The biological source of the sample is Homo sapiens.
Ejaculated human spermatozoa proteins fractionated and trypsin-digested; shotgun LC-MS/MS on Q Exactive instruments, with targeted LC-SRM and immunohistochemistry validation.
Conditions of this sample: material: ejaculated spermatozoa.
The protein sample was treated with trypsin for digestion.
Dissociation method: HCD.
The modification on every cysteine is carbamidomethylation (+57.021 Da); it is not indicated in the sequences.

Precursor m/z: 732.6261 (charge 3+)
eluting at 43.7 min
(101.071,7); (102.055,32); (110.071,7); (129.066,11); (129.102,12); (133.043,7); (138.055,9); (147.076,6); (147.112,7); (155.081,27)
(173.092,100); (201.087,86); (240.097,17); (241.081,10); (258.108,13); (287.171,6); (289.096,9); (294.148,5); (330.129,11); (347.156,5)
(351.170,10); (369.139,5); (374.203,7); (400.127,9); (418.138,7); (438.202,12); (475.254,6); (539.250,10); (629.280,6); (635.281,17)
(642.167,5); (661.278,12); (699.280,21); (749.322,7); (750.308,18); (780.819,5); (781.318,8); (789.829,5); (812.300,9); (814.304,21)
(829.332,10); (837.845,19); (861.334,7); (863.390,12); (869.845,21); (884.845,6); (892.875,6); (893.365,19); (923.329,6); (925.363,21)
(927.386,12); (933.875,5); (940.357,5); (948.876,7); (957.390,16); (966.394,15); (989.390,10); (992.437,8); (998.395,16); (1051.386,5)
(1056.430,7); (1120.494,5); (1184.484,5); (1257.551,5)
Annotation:
imm Q: 101.071
imm E: 102.055
imm H: 110.071
y1-H2O: 129.102
imm C(cam): 133.043
y1: 147.112
a2: 173.092
b2: 201.087
internal EQ-H2O: 240.097
internal EQ: 258.108
y3-CH4SO: 287.171
internal QC: 289.096
y2: 294.148
b3: 330.129
y3: 351.170
y4-CH4SO: 374.203
internal EQC-H2O: 400.127
internal EQC: 418.138
y4: 438.202
y5-CH4SO: 475.254
y5: 539.250
y11-CH4SO++: 629.280
y6-CH4SO: 635.281
y11++: 661.278
y6: 699.280
y7-CH4SO: 750.308
y13-H2O++: 780.819
y13-NH3++: 781.318
y13++: 789.829
y7: 814.304
y14-CH4SO++: 837.845
y14-NH3++: 861.334
y8-CH4SO: 863.390
y14++: 869.845
y15-NH3++: 925.363
y8: 927.386
y15++: 933.875
y16-CH4SO++: 966.394
y16-H2O++: 989.390
y9-CH4SO: 992.437
y16++: 998.395
y9: 1056.430
y10-CH4SO: 1120.494
y10: 1184.484
y11-CH4SO: 1257.551
Best candidate: AEEQCQEHQELDCTSGM(+15.99)K
Confidence: confident
Mods: oxidation on M17 | Elemental formula: C84H134N26O37S3 | Intensity explained: 79% | Taxon: Homo sapiens | Precursor neutral mass: 2194.856 Da | Residues the ladder does not order: A1-E2, Q6-E7